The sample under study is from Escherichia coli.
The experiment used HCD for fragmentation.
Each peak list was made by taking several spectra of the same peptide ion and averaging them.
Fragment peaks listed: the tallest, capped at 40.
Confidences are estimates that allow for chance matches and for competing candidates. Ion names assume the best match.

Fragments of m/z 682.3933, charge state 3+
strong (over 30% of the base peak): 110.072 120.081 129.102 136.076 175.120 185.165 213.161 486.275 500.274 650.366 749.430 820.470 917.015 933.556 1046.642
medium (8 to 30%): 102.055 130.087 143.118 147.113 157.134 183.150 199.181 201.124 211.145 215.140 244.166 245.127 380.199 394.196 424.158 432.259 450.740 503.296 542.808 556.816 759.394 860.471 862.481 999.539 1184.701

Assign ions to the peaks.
[(175.12, "y1"), (432.26, "y4"), (503.30, "y5"), (650.37, "y6"), (749.43, "y7"), (820.47, "y8"), (933.56, "y9"), (1046.64, "y10"), (860.47, "y16 2+"), (917.02, "y17 2+"), (213.16, "b2"), (862.48, "b8"), (999.54, "b9"), (500.27, "b9 2+"), (556.82, "b10 2+"), (245.13, "y2-NH3"), (185.17, "a2"), (201.12, "internal IS"), (424.16, "internal GNHD"), (110.07, "H immonium"), (120.08, "F immonium")]

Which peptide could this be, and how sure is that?
LVLGNHDLHLLAVFAGISR (99%)

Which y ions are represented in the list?
y1, y4, y5, y6, y7, y8, y9, y10, y16 and y17.

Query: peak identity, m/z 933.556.
You are looking at y9 at m/z 933.556, which corresponds to the last 9 residues (LAVFAGISR), charge 1+.